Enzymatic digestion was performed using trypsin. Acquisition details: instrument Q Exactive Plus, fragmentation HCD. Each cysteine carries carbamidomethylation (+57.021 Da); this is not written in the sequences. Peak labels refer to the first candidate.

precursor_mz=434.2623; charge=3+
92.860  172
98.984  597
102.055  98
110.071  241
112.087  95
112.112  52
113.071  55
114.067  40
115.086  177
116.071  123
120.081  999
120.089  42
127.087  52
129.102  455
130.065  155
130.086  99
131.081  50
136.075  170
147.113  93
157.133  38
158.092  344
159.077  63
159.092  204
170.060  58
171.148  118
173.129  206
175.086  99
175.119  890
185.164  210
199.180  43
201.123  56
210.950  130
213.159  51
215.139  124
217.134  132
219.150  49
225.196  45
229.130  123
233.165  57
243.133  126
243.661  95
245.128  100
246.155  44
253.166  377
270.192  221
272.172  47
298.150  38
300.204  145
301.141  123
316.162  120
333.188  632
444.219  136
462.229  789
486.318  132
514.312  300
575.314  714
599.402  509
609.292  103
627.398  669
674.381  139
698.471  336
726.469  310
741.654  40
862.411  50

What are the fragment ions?
imm(E) (102.055), imm(R-17) (112.087), imm(F) (120.081), b2-17(2+) (127.087), int. SA-28 (131.081), y1-17 (158.092), int. SA (159.077), y1 (175.119), int. LV-28 (185.164), int. LV (213.159), int. IE-28 (215.139), int. PF-28 (217.134), y2-17 (229.130), int. IE (243.133), int. PF (245.128), y2 (246.155), b2-17 (253.166), b2 (270.192), y3-17 (316.162), y3 (333.188), y4-18 (444.219), y4 (462.229), a4 (486.318), b4 (514.312), y5 (575.314), a5 (599.402), b5 (627.398), y6 (674.381), a6 (698.471), b6 (726.469)

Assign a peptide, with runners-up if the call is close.
LRPFLVIESAR [firm, 99%]

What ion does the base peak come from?
That peak, m/z 120.081, is imm(F): the immonium ion of phenylalanine.

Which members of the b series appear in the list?
b2, b4, b5 and b6.

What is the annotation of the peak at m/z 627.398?
m/z 627.398 = b5; the first 5 residues (LRPFL), charge 1+.